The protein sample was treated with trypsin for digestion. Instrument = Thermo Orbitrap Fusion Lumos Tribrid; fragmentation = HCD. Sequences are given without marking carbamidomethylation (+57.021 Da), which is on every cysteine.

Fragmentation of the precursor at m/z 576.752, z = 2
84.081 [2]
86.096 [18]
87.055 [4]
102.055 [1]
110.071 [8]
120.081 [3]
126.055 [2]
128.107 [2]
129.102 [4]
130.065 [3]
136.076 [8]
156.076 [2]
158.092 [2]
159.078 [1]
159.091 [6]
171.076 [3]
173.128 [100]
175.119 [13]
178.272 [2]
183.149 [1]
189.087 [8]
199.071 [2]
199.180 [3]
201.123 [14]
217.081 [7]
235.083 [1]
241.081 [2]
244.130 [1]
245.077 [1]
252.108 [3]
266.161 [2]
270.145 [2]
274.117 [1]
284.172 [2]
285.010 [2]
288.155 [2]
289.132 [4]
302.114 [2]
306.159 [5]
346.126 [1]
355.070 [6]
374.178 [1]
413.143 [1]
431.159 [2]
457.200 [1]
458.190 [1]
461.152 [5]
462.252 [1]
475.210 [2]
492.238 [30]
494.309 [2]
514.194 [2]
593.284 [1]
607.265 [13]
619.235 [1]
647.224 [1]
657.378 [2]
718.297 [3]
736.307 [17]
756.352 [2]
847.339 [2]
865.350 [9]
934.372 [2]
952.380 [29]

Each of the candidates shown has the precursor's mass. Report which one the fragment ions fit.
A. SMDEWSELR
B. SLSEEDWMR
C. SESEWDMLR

Option B. The counts of b and y ions that match are 1 for A, 10 for B and 3 for C.

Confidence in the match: confident, 99%
Annotation:
- imm. L/I, 86.096
- imm. E, 102.055
- y1-NH3, 158.092
- imm. W, 159.091
- a2, 173.128
- y1, 175.119
- int(SE-CO), 189.087
- int(SE-H2O), 199.071
- b2, 201.123
- int(SE), 217.081
- int(ED), 245.077
- b3-H2O, 270.145
- int(DW-CO), 274.117
- b3, 288.155
- y2-NH3, 289.132
- int(DW), 302.114
- y2, 306.159
- int(SEE), 346.126
- int(EDW-H2O), 413.143
- int(EDW), 431.159
- int(SEED), 461.152
- y3-NH3, 475.210
- y3, 492.238
- y4, 607.265
- y5-H2O, 718.297
- y5, 736.307
- b7, 847.339
- y6, 865.350
- y7-H2O, 934.372
- y7, 952.380